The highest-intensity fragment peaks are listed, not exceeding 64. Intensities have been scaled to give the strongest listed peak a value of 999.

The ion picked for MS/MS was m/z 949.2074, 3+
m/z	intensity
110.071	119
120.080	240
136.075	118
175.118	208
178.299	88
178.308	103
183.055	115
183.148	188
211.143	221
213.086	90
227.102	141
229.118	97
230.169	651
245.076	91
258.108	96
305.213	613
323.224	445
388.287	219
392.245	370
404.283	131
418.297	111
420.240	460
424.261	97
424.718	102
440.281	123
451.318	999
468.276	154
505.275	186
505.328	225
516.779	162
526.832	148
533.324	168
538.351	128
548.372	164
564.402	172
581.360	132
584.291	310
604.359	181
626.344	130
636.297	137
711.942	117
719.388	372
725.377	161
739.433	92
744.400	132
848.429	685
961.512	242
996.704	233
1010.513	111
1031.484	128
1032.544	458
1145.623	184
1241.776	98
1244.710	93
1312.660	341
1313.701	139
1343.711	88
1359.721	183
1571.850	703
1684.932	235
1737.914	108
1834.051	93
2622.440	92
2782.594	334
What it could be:
1. [TMTpro]-DLADELALVDVM[Oxidation]EDK[TMTpro]LK[TMTpro] (near certain)
Molecular formula: C107[13C]21H216N22[15N]6O40S
Matched intensity: 40%
Protein match: L-lactate dehydrogenase A chain (Ldha, P06151)
Protein's organism: Mus musculus
Stretches of unproven order: V11-D14
Annotation:
110.071	119	none
120.080	240	none
136.075	118	none
175.118	208	none
178.299	88	none
178.308	103	none
183.055	115	none
183.148	188	none
211.143	221	none
213.086	90	none
227.102	141	none
229.118	97	none
230.169	651	none
245.076	91	none
258.108	96	none
305.213	613	tag ion
323.224	445	none
388.287	219	none
392.245	370	a1
404.283	131	none
418.297	111	none
420.240	460	b1
424.261	97	none
424.718	102	none
440.281	123	none
451.318	999	y1
468.276	154	none
505.275	186	none
505.328	225	a2
516.779	162	none
526.832	148	none
533.324	168	b2
538.351	128	none
548.372	164	none
564.402	172	y2
581.360	132	none
584.291	310	none
604.359	181	b3
626.344	130	none
636.297	137	none
711.942	117	none
719.388	372	b4
725.377	161	none
739.433	92	none
744.400	132	none
848.429	685	b5
961.512	242	b6
996.704	233	y3
1010.513	111	none
1031.484	128	none
1032.544	458	b7
1145.623	184	b8
1241.776	98	none
1244.710	93	b9
1312.660	341	none
1313.701	139	none
1343.711	88	none
1359.721	183	b10
1571.850	703	none
1684.932	235	none
1737.914	108	none
1834.051	93	none
2622.440	92	none
2782.594	334	none

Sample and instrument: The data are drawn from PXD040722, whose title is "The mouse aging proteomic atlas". The specimen is from Mus musculus. Sample conditions: strain: C57BL/6J; genotype: wild type; mixed in run: ages 6, 15, 24 and 30 months. enzyme=trypsin. Note that the instrument was Orbitrap Fusion Lumos.